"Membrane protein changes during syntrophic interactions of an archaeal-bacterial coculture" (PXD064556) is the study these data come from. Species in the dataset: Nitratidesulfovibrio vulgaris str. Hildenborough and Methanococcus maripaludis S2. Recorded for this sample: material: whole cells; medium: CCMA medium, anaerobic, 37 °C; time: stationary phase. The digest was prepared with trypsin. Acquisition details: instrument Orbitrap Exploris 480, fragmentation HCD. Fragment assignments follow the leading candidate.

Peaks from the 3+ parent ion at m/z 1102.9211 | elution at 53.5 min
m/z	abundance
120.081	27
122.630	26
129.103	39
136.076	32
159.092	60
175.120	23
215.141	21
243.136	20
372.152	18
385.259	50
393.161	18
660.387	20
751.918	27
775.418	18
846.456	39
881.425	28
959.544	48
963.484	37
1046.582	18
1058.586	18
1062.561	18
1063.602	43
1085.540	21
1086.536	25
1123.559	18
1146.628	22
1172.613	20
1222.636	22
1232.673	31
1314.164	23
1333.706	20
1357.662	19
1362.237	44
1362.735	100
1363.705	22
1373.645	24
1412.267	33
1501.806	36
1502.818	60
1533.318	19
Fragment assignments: 175.12 [y1 +R] | 660.39 [y6] | 775.42 [y7 +D] | 846.46 [y8 +A] | 959.54 [y9 +L] | 1058.59 [y10 +V] | 1232.67 [y12 +SS] | 1501.81 [y15 +PTA] | 1333.71 [y27++] | 1362.24 [y28++ +G] | 243.14 [b2 +IE] | 1222.64 [b26-NH3++] | 215.14 [a2] | 372.15 [int. EGNA] | 120.08 [immonium F] | 1362.74 [y28++ M+1] | 1502.82 [y15 M+1]
Ranking:
* IEGNAVGPVFLHGQ[Deamidated]GAGSLPTASSVLADLMAVAR (low)
* IEGNAVGPVFLHGQGAGSLPTASSVLADLMAVAR at M+1 (very low)